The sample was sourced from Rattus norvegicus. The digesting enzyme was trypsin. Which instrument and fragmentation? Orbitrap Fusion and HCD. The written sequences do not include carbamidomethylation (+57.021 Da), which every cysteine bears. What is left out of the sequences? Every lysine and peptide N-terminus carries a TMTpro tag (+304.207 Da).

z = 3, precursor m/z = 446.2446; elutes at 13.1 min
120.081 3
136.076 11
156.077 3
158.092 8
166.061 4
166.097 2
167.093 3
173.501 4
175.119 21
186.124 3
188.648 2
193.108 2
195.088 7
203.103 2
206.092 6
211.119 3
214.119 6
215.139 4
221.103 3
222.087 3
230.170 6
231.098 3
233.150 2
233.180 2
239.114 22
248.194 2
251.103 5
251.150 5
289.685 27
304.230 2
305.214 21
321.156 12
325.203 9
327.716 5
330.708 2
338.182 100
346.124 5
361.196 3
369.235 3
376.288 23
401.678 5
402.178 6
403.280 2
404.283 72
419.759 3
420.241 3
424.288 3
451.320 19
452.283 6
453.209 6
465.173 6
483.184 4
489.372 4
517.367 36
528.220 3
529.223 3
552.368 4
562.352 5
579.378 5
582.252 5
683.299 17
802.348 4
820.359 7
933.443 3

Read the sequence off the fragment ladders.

With m/z 446.2446 and charge 3+, the precursor has a neutral mass of 1335.712 Da.

y ions: C-terminus first, starting mass water plus a proton (19.018):
y1 175.119: +156.101 = R
y2 338.182: +163.063 = Y
y3 453.209: +115.027 = D
y4 582.252: +129.043 = E
y5 683.299: +101.047 = T
y6 820.359: +137.060 = H
y7 933.443: +113.084 = L/I
Mass difference, last y ion to MH+: 403.28 = V with the terminal +304.21

b series from the N-terminal end, starting value H+ (1.007):
b1 404.283: +403.276 = V with the terminal +304.21
b2 517.367: +113.084 = L/I

matched_peptide = VIHTEDYR; calculated_mass = 1335.711 Da. The mass differences alone cannot distinguish L from I.

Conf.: 99%
Labelled peaks: y1 (175.119), y2 (338.182), y3 (453.209), y4 (582.252), y5 (683.299), y6 (820.359), y7 (933.443), b1 (404.283), b2 (517.367), b3(2+) (327.716), y1-NH3 (158.092), y2-NH3 (321.156), y6-H2O (802.348), y6-H2O(2+) (401.678), b4-H2O(2+) (369.235), a1 (376.288), a2 (489.372), int TE-CO (203.103), int HT-CO (211.119), int HT-H2O (221.103), int TE (231.098), int HT (239.114), int IH (251.150), int TED (346.124), int HTED (483.184), Y immonium (136.076), intact tag (305.214)